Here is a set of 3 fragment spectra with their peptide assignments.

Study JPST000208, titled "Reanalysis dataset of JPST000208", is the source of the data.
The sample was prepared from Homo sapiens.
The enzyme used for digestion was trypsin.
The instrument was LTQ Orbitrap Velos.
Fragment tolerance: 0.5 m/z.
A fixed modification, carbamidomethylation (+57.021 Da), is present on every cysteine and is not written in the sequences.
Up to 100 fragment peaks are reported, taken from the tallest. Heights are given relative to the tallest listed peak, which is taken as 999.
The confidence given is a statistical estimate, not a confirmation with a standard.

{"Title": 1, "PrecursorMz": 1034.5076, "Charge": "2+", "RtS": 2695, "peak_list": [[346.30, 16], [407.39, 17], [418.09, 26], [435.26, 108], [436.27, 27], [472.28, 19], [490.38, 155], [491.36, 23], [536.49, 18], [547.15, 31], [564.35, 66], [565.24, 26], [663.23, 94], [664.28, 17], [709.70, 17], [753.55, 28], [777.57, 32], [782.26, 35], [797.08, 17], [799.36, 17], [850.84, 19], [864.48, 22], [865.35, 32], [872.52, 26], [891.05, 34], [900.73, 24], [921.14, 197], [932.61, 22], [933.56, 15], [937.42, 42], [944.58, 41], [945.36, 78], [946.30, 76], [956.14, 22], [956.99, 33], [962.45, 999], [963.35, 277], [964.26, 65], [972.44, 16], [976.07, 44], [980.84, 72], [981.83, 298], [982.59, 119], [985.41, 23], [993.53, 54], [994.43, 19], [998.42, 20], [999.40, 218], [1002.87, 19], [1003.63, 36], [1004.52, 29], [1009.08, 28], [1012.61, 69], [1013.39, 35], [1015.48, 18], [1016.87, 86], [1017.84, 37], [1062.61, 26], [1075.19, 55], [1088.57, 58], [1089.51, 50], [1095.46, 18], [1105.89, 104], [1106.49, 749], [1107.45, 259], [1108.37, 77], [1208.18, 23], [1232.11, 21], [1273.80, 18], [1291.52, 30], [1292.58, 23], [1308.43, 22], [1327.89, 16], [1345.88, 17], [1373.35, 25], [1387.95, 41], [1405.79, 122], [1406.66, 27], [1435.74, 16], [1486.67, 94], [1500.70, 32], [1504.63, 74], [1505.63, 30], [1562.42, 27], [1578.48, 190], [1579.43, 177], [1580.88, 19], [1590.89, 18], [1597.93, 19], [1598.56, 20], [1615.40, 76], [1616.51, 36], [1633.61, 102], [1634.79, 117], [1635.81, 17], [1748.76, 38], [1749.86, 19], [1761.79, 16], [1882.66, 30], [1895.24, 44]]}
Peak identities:
* 418.09 = b(3)-NH3
* 435.26 = b(3)
* 436.27 = b(3) isotope
* 490.38 = y(4)
* 491.36 = y(4) isotope
* 547.15 = b(4)-NH3
* 564.35 = b(4)
* 565.24 = b(4) isotope
* 663.23 = b(5)
* 664.28 = b(5) isotope
* 945.36 = b(8)-NH3
* 962.45 = b(8)
* 963.35 = b(8) isotope
* 993.53 = y(8)
* 994.43 = y(8) isotope
* 1088.57 = y(9)-H2O
* 1106.49 = y(9)
* 1107.45 = y(9) isotope
* 1291.52 = y(11)-NH3
* 1292.58 = y(11)-NH3 isotope
* 1308.43 = y(11)
* 1405.79 = y(12)
* 1406.66 = y(12) isotope
* 1486.67 = y(13)-H2O
* 1504.63 = y(13)
* 1505.63 = y(13) isotope
* 1578.48 = b(13)
* 1579.43 = b(13) isotope
* 1633.61 = y(14)
* 1634.79 = y(14) isotope
* 1748.76 = y(15)
* 1749.86 = y(15) isotope
Ranked matches: {"RYDEVPSDLPYQDTTIR": "high, 99%"}
Chemical formula: C90H138N24O32 | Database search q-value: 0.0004 | Protein: MARVEL domain-containing protein 2 (MARVELD2, Q8N4S9) | Organism: Homo sapiens | Measured neutral mass: 2067.001 Da

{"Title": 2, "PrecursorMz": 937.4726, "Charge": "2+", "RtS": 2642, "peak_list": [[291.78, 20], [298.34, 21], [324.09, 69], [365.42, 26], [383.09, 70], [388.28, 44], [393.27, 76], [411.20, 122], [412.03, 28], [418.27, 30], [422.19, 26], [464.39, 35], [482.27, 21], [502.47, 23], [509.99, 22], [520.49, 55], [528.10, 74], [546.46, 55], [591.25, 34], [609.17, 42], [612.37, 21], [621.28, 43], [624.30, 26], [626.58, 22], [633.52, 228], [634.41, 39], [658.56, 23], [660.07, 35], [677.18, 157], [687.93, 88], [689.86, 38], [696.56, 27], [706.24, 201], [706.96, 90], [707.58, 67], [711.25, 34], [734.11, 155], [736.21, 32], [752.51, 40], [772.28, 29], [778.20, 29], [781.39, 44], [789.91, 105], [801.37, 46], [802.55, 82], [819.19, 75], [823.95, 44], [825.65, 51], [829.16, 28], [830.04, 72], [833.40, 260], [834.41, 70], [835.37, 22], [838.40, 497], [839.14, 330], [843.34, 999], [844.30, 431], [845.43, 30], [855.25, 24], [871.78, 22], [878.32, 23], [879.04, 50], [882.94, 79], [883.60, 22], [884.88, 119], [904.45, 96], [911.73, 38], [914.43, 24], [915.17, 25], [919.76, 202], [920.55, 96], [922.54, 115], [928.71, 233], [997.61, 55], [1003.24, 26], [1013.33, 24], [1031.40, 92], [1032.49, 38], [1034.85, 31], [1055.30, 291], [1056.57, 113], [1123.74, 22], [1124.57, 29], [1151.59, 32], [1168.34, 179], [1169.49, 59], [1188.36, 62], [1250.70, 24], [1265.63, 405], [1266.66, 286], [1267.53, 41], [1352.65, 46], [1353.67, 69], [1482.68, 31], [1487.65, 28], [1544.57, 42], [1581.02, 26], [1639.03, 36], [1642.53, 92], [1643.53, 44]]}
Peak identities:
* 388.28 = y(4)
* 591.25 = b(6)-H2O
* 609.17 = b(6)
* 633.52 = y(12)^2+
* 677.18 = y(13)^2+
* 706.24 = y(7) or b(7)
* 789.91 = y(15)^2+
* 801.37 = b(8)-H2O
* 819.19 = b(8)
* 838.40 = y(16)^2+
* 843.34 = y(8)
* 844.30 = y(8) isotope
* 914.43 = b(9)-H2O
* 1013.33 = b(10)-H2O
* 1031.40 = b(10)
* 1032.49 = b(10) isotope
* 1055.30 = y(10)
* 1168.34 = b(11) or y(11)
* 1265.63 = y(12)
* 1266.66 = y(12) isotope
* 1352.65 = y(13)
* 1642.53 = b(16)
* 1643.53 = b(16) isotope
Ranked matches: {"[Gln->pyro-Glu]-QSPPESPILVHCSAGVGR": "high, 99%"}
Chemical formula: C80H128N24O26S | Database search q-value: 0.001 | Protein: Receptor-type tyrosine-protein phosphatase eta (PTPRJ, Q12913) | Organism: Homo sapiens | Measured neutral mass: 1872.931 Da

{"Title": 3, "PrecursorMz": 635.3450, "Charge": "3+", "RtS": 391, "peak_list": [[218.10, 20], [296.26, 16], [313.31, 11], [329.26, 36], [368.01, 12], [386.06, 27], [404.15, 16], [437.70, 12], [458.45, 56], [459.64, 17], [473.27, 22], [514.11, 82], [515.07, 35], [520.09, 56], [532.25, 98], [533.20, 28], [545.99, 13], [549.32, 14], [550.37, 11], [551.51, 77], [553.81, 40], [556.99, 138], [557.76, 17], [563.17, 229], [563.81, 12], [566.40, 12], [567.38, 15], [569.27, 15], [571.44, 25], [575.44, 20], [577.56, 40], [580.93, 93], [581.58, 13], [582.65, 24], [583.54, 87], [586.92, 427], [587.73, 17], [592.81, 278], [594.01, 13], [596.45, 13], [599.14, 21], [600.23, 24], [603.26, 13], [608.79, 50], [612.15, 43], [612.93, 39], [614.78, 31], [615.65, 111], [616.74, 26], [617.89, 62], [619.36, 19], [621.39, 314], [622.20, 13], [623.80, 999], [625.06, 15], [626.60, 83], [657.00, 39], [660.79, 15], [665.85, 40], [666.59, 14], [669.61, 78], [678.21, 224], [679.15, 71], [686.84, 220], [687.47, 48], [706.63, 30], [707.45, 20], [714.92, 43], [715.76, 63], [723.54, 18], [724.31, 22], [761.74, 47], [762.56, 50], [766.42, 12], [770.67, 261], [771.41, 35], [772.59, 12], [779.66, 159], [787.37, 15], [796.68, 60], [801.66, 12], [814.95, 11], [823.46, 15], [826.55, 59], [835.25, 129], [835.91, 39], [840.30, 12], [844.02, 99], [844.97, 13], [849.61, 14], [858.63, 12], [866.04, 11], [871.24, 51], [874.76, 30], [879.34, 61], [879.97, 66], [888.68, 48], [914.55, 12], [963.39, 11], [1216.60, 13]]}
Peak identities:
* 218.10 = y(2)
* 329.26 = y(3)-H2O
* 473.27 = b(8)^2+
* 514.11 = b(14)-H2O^3+ or y(5)-H2O
* 532.25 = y(5)
* 533.20 = y(5) isotope
* 563.17 = b(15)^3+
* 583.54 = y(16)^3+
* 586.92 = b(16)^3+
* 621.39 = y(12)^2+
* 678.21 = b(12)-H2O^2+ or b(12)-NH3^2+
* 686.84 = b(12)^2+
* 770.67 = b(14)-H2O^2+
* 779.66 = b(14)^2+
* 796.68 = y(15)^2+
* 844.02 = b(15)^2+
Ranked matches: {"RRPRPPNAPSQDGKEAK": "high, 99%"}
Chemical formula: C79H134N30O25 | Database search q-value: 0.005 | Protein: Y-box-binding protein 3 (YBX3, P16989) | Organism: Homo sapiens | Measured neutral mass: 1903.013 Da